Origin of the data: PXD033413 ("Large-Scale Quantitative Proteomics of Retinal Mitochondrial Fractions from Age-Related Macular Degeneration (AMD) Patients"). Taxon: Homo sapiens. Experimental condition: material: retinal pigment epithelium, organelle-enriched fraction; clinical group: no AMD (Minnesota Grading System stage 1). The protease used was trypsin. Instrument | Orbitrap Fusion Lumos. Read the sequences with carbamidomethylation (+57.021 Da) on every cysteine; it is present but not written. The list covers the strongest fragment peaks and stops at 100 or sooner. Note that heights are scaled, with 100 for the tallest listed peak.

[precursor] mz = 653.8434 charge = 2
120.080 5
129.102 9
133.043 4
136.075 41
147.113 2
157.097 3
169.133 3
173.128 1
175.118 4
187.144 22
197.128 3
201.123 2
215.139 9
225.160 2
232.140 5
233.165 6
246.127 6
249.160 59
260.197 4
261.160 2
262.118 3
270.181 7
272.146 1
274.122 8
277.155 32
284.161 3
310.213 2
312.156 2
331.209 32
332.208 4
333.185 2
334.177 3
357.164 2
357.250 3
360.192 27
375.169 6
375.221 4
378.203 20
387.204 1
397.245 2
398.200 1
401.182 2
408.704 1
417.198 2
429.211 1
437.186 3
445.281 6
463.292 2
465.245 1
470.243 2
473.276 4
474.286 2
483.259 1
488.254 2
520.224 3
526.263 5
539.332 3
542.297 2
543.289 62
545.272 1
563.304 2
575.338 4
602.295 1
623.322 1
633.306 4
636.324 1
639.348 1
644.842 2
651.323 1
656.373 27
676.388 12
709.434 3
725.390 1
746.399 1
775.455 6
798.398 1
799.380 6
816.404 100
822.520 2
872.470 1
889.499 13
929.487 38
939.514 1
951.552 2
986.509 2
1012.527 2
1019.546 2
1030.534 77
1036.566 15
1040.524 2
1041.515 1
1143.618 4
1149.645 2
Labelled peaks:
imm C(cam) 133.043
imm Y 136.075
y1 175.118
LT-CO internal 187.144
LT-H2O internal 197.128
LT internal 215.139
y2 232.140
IC-CO internal 246.127
a2 249.160
y5^2+ 272.146
IC internal 274.122
b2 277.155
PDV internal 312.156
y3 331.209
b3-H2O 360.192
TIC internal 375.169
b3 378.203
ICL internal 387.204
y7^2+ 408.704
y4-NH3 429.211
y8^2+ 465.245
b4-H2O 473.276
LTIC internal 488.254
y5-NH3 526.263
y5 543.289
y10-H2O^2+ 563.304
a5 623.322
b5-H2O 633.306
y6-NH3 639.348
p-H2O^2+ 644.842
b5 651.323
y6 656.373
y7-H2O 798.398
y7-NH3 799.380
y7 816.404
y8 929.487
y9-H2O 1012.527
y9 1030.534
y10 1143.618
First choice: YLTICLPDVGR
Certainty: near certain, 99%
Theoretical neutral mass: 1305.6751 Da; Mass error: -2.2 ppm; Explained intensity: 78%; Bond coverage: 9 of 10; Neutral mass: 1305.672 Da; Order not shown by the fragments: P7-D8
Likely interfering peptide: GVIFNVTTVDLK, 2+, precursor 653.37. Ions: y1 147.113, b2 157.097, y2 260.197, b3 270.181, y3 375.221, y5 575.338, y6 676.388, y7 775.455, y8 889.499, y9 1036.566, y10 1149.645